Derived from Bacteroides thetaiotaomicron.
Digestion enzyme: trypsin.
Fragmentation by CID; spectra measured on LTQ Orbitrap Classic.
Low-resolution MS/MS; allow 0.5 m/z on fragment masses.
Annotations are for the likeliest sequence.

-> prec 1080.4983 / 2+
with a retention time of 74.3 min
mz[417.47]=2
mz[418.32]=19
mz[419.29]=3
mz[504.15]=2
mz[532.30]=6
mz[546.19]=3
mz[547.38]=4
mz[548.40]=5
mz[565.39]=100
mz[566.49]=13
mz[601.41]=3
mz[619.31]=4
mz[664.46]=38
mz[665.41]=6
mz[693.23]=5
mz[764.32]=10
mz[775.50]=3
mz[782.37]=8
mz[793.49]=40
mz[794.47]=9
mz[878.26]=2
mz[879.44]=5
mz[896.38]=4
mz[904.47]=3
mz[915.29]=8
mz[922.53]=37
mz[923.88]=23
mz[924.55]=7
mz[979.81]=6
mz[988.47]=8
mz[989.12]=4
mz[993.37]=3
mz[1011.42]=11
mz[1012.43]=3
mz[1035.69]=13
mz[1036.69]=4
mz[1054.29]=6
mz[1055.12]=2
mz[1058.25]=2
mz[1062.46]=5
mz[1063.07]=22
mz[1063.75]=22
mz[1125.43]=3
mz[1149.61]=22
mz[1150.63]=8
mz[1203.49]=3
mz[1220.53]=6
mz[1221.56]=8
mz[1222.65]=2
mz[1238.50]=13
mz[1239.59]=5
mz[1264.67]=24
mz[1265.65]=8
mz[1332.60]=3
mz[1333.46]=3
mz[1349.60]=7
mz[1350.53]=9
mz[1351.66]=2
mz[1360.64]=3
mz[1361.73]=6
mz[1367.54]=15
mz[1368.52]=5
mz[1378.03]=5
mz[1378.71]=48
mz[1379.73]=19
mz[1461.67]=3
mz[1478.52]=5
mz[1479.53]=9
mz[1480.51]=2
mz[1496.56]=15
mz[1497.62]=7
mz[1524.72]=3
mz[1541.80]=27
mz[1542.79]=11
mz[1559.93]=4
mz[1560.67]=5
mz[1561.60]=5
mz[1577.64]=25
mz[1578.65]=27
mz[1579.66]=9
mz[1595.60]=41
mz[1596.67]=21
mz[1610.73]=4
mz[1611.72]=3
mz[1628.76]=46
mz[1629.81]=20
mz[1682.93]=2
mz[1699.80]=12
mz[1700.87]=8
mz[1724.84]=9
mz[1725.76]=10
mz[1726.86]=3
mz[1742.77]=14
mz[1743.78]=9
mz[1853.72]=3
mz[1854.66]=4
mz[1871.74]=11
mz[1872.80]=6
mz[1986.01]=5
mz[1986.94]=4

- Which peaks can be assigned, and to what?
  418.32: y3 | 419.29: y3+i | 532.30: b5 | 547.38: y4-H2O | 548.40: y4-NH3 | 565.39: y4 | 566.49: y4+i | 601.41: b6-H2O | 619.31: b6 | 664.46: y5 | 665.41: y5+i | 764.32: b7-H2O | 775.50: y6-H2O | 782.37: b7 | 793.49: y6 | 794.47: y6+i | 879.44: b8-NH3 | 896.38: b8 | 904.47: y7-H2O | 922.53: y7 | 923.88: y15^2 | 988.47: y16^2 | 1011.42: b9 | 1012.43: b9+i | 1035.69: y8 | 1036.69: y8+i | 1125.43: b10 | 1149.61: y9 | 1150.63: y9+i | 1221.56: b11-NH3 | 1222.65: b11-NH3+i | 1238.50: b11 | 1239.59: b11+i | 1264.67: y10 | 1265.65: y10+i | 1349.60: b12-H2O | 1360.64: y11-H2O | 1361.73: y11-NH3 | 1378.71: y11 | 1379.73: y11+i | 1524.72: y12-NH3 | 1541.80: y12 | 1542.79: y12+i | 1610.73: y13-H2O | 1628.76: y13 | 1629.81: y13+i | 1699.80: y14 | 1700.87: y14+i | 1724.84: b15-H2O | 1725.76: b15-H2O+i | 1742.77: b15 | 1743.78: b15+i | 1986.01: b17 | 1986.94: b17+i

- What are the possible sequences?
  {"LAEFASYNDNLEEVFENR": "99%"}

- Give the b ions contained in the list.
  b5, b6, b7, b8, b9, b10, b11, b15 and b17.

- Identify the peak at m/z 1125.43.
  m/z 1125.43 is identified as b10, representing the first 10 residues (LAEFASYNDN), charge 1+.